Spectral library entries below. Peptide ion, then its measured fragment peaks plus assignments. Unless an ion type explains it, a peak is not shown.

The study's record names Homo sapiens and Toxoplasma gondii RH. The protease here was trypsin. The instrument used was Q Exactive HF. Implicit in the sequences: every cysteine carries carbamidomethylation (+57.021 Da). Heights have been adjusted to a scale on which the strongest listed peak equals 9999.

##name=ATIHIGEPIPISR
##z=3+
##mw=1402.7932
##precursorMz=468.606
ProductMz | rel. int. | assignment
:-: | :-: | :-:
110.072 | 250 | H immonium
175.119 | 818 | y1
183.150 | 623 | int PI-CO
211.145 | 268 | int PI
215.139 | 236 | int TI
236.648 | 361 | y4^2
245.125 | 220 | y2-NH3
251.150 | 413 | int IH
262.152 | 502 | y2
358.210 | 192 | y3-NH3
364.235 | 223 | int IHI
375.237 | 1130 | y3
423.236 | 1542 | b4
455.264 | 846 | y4-NH3
472.289 | 9999 | y4
508.325 | 445 | a5
536.321 | 1359 | b5
565.349 | 1836 | a6
593.344 | 720 | b6
704.374 | 908 | b7-H2O
722.385 | 7192 | b7
Reliability: 0.99

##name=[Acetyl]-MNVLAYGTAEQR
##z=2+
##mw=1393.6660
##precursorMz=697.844
ProductMz | rel. int. | assignment
:-: | :-: | :-:
136.076 | 198 | Y immonium
174.059 | 354 | b1
175.119 | 373 | y1
286.153 | 134 | y2-NH3
288.102 | 1803 | b2
303.178 | 546 | y2
359.176 | 989 | a3
387.170 | 2561 | b3
500.251 | 1617 | b4
503.257 | 346 | y4
571.290 | 335 | b5
604.306 | 386 | y5
644.300 | 245 | y6-NH3
661.327 | 3310 | y6
824.391 | 5966 | y7
877.419 | 698 | y8-H2O
895.428 | 9999 | y8
990.501 | 765 | y9-H2O
1008.513 | 9301 | y9
1107.576 | 848 | y10
Reliability: 0.99

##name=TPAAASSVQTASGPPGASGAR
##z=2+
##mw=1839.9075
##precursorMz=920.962
ProductMz | rel. int. | assignment
:-: | :-: | :-:
240.134 | 355 | int PAA
270.146 | 475 | b3
303.178 | 296 | y3
311.171 | 282 | int PAAA
341.183 | 622 | b4
394.207 | 252 | b5-H2O
398.204 | 213 | int PAAAS
412.220 | 427 | b5
568.272 | 504 | b7-H2O
615.322 | 310 | y7
667.336 | 602 | b8-H2O
712.377 | 2234 | y8
769.399 | 2693 | y9
813.407 | 312 | b9
856.427 | 4326 | y10
927.467 | 3144 | y11
1028.515 | 6855 | y12
1139.546 | 2125 | y13-NH3
1156.574 | 9999 | y13
1255.641 | 3608 | y14
1342.678 | 5371 | y15
1429.705 | 9130 | y16
1500.747 | 6493 | y17
1571.772 | 2160 | y18
1642.810 | 1692 | y19
Reliability: 0.99

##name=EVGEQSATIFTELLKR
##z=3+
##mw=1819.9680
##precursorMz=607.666
ProductMz | rel. int. | assignment
:-: | :-: | :-:
120.081 | 964 | F immonium
175.120 | 721 | y1
201.124 | 1051 | a2
229.119 | 225 | b2
416.304 | 267 | y3
529.383 | 635 | y4
658.429 | 701 | y5
695.396 | 851 | y12-NH3^2
759.474 | 3715 | y6
906.543 | 9999 | y7
1019.618 | 1972 | y8
1120.672 | 4765 | y9
1191.706 | 1577 | y10
Reliability: 0.99